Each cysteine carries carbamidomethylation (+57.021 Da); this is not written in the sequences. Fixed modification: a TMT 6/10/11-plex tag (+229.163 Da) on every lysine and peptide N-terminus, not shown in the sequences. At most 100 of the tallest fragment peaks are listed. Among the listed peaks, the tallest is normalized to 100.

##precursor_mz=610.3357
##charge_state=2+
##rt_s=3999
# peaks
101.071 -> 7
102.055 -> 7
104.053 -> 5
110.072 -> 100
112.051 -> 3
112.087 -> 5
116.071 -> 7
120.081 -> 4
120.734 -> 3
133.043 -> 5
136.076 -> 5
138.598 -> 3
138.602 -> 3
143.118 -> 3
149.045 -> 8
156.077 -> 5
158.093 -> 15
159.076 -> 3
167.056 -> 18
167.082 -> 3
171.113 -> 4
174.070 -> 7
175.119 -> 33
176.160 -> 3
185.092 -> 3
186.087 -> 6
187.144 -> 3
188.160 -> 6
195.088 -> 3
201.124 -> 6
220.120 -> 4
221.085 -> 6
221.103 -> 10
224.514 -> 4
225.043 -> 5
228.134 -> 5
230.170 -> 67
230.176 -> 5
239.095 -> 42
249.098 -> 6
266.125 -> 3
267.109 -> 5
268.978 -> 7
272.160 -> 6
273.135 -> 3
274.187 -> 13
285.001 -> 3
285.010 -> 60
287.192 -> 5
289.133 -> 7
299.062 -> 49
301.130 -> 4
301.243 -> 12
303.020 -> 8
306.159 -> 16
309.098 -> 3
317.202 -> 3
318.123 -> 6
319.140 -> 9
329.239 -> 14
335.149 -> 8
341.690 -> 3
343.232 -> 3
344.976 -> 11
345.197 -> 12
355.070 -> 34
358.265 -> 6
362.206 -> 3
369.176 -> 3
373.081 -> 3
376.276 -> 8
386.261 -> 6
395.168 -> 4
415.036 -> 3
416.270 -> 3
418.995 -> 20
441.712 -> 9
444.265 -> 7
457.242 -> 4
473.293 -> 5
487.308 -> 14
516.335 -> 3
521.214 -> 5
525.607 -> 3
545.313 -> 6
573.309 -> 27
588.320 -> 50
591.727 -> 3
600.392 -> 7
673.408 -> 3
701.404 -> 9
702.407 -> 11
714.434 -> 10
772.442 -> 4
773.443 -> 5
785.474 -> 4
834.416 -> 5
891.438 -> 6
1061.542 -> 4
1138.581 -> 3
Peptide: VTGLNAEMR 0.85 or VGTLNAEMR 0.05
The order of two neighbouring residues is in doubt.
Mods: only the fixed ones; Formula: C48[13C]4H91N14[15N]O16S; Calculated monoisotopic mass: 1218.6593 Da; Matched intensity: 22%; Bond coverage: 7 of 8; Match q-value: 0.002; From protein: Protein piwi (piwi, Q9VKM1); Position in protein: 370-378; Species: Drosophila melanogaster; Residues the ladder does not order: T2-G3
Fragment assignments, assuming the first: imm E = 102.06, imm M = 104.05, imm R-NH3 = 112.09, y1-NH3 = 158.09, y1 = 175.12, whole tag = 230.17, y2-NH3 = 289.13, a1 = 301.24, y2 = 306.16, b1 = 329.24, b3 = 487.31, b4 = 600.39, b5 = 714.43, b6 = 785.47, y8 = 891.44

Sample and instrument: The analysed material came from Drosophila melanogaster. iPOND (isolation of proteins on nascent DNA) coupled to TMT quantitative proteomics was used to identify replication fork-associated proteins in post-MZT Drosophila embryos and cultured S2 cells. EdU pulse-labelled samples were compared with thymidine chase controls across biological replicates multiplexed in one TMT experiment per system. Conditions of this sample: material: whole embryos; time: 3-5 h after egg laying (post-MZT); extract: iPOND streptavidin pull-down of EdU-labelled nascent chromatin; multiplexed conditions: EdU pulse and thymidine chase replicates. The protease used was trypsin. Fragment ions were generated by HCD.